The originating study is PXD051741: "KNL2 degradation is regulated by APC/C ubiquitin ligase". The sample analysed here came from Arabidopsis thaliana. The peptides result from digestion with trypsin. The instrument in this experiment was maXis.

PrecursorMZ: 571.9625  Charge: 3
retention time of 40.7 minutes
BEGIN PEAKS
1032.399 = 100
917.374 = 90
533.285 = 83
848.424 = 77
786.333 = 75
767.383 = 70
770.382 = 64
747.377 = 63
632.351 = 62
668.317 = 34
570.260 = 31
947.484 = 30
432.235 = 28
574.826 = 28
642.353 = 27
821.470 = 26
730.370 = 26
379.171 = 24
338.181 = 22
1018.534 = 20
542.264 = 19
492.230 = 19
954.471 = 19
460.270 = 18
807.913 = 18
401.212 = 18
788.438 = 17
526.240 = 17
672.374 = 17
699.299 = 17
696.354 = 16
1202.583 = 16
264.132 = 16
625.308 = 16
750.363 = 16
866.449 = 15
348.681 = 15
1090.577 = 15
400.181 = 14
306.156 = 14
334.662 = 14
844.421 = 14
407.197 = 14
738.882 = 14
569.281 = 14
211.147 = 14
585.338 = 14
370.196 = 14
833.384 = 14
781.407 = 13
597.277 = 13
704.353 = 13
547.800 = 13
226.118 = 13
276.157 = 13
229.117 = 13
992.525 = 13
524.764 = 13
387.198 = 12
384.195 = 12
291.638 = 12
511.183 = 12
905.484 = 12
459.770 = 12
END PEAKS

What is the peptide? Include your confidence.
VPSGHFAAVTDVTWAR
Confidence: 99%

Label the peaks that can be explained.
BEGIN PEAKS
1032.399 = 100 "?"
917.374 = 90 "?"
533.285 = 83 "y4"
848.424 = 77 "y7"
786.333 = 75 "?"
767.383 = 70 "b8"
770.382 = 64 "b15(2+)"
747.377 = 63 "y6"
632.351 = 62 "y5"
668.317 = 34 "?"
570.260 = 31 "?"
947.484 = 30 "y8"
432.235 = 28 "y3"
574.826 = 28 "?"
642.353 = 27 "?"
821.470 = 26 "?"
730.370 = 26 "?"
379.171 = 24 "int PSGH"
338.181 = 22 "?"
1018.534 = 20 "y9"
542.264 = 19 "?"
492.230 = 19 "?"
954.471 = 19 "?"
460.270 = 18 "?"
807.913 = 18 "y15(2+)"
401.212 = 18 "?"
788.438 = 17 "?"
526.240 = 17 "int PSGHF"
672.374 = 17 "?"
699.299 = 17 "?"
696.354 = 16 "?"
1202.583 = 16 "?"
264.132 = 16 "?"
625.308 = 16 "b6"
750.363 = 16 "?"
866.449 = 15 "b9"
348.681 = 15 "b7(2+)"
1090.577 = 15 "?"
400.181 = 14 "?"
306.156 = 14 "?"
334.662 = 14 "?"
844.421 = 14 "?"
407.197 = 14 "?"
738.882 = 14 "?"
569.281 = 14 "?"
211.147 = 14 "?"
585.338 = 14 "?"
370.196 = 14 "?"
833.384 = 14 "?"
781.407 = 13 "?"
597.277 = 13 "int PSGHFA"
704.353 = 13 "?"
547.800 = 13 "?"
226.118 = 13 "?"
276.157 = 13 "?"
229.117 = 13 "?"
992.525 = 13 "?"
524.764 = 13 "?"
387.198 = 12 "?"
384.195 = 12 "b8(2+)"
291.638 = 12 "?"
511.183 = 12 "?"
905.484 = 12 "?"
459.770 = 12 "?"
END PEAKS